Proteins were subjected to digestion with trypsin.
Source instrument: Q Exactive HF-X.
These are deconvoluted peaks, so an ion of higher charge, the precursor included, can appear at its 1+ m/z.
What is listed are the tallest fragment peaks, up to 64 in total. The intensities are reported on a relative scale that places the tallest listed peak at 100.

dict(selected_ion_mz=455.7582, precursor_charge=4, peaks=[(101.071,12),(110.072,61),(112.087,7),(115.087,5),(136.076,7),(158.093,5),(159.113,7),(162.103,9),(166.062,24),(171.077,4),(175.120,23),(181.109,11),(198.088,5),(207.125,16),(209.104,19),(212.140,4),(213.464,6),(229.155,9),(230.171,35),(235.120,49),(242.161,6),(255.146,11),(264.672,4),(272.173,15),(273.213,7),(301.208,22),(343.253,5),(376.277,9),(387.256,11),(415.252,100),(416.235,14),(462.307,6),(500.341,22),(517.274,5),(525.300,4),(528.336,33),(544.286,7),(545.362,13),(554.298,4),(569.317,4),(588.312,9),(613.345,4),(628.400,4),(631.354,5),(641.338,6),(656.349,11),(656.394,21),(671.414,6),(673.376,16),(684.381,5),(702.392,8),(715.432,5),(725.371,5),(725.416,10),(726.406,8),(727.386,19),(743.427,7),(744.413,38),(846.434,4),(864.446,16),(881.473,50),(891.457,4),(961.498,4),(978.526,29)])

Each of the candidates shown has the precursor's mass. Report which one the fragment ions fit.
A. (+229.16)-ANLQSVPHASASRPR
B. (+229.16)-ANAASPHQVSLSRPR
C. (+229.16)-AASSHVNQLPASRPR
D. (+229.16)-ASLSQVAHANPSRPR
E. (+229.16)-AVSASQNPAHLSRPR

A ((+229.16)-ANLQSVPHASASRPR). Per candidate, the matched b and y ions number 11 for A, 6 for B, 4 for C, 4 for D and 5 for E.

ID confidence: 99%
Interpreted peaks: imm(Q) = 101.071, imm(H) = 110.072, imm(R-NH3) = 112.087, y1-NH3 = 158.093, y1 = 175.120, HA-CO internal = 181.109, PH-CO internal = 207.125, HA internal = 209.104, cleaved tag = 230.171, PH internal = 235.120, y2-NH3 = 255.146, y2 = 272.173, a1 = 273.213, b1 = 301.208, a2 = 387.256, b2 = 415.252, a3 = 500.341, b3 = 528.336, y5-NH3 = 569.317, a4 = 628.400, y6-NH3 = 656.349, b4 = 656.394, y6 = 673.376, a5 = 715.432, b5-H2O = 725.416, b5-NH3 = 726.406, y7-NH3 = 727.386, b5 = 743.427, y7 = 744.413, y8-NH3 = 864.446, y8 = 881.473, y9-NH3 = 961.498, y9 = 978.526